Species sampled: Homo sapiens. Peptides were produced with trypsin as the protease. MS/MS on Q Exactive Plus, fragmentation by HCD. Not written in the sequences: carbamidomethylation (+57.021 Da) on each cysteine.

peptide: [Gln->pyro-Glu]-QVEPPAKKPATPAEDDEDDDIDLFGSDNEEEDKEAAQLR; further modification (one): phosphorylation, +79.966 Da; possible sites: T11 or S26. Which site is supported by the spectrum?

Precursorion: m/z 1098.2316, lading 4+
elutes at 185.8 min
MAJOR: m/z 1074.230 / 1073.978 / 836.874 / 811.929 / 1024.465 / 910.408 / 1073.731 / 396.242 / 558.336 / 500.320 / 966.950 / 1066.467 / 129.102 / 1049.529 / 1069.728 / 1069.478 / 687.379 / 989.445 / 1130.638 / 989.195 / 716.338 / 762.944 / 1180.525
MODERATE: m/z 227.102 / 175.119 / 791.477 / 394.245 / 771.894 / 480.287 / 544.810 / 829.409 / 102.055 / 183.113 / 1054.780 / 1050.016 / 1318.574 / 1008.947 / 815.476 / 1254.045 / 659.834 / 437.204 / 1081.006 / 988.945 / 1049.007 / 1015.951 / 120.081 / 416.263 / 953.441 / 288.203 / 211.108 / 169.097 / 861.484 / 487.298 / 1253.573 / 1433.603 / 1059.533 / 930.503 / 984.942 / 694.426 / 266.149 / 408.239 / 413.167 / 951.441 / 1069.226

Site assignment: S26 ([Gln->pyro-Glu]-QVEPPAKKPATPAEDDEDDDIDLFGS[Phospho]DNEEEDKEAAQLR). The ion evidence from b15^2+ at 771.894, b20^2+ at 1066.467 and b22^2+ at 1180.525 matches a modified S26 and not a modification on T11.

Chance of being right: 99%
Fragment assignments: 175.119 (y1); 288.203 (y2); 416.263 (y3); 487.298 (y4); 558.336 (y5); 687.379 (y6); 815.476 (y7); 408.239 (y7^2+); 930.503 (y8); 1059.533 (y9); 716.338 (y12^2+); 1318.574 (y35^3+); 211.108 (b2); 437.204 (b4); 861.484 (b8); 771.894 (b15^2+); 829.409 (b16^2+); 951.441 (b18^2+); 1008.947 (b19^2+); 1066.467 (b20^2+); 1180.525 (b22^2+); 836.874 (y15-98^2+); 910.408 (y16-98^2+); 966.950 (y17-98^2+); 1024.465 (y18-98^2+); 1081.006 (y19-98^2+); 183.113 (a2); 1073.731 (p-98^4+); 169.097 (internal PA); 227.102 (internal EP); 266.149 (internal PPA); 394.245 (internal PPAK); 413.167 (internal PAED); 102.055 (immonium E); 120.081 (immonium F); 1073.978 (p-98^4+ 13C); 1074.230 (p-98^4+ 13C2)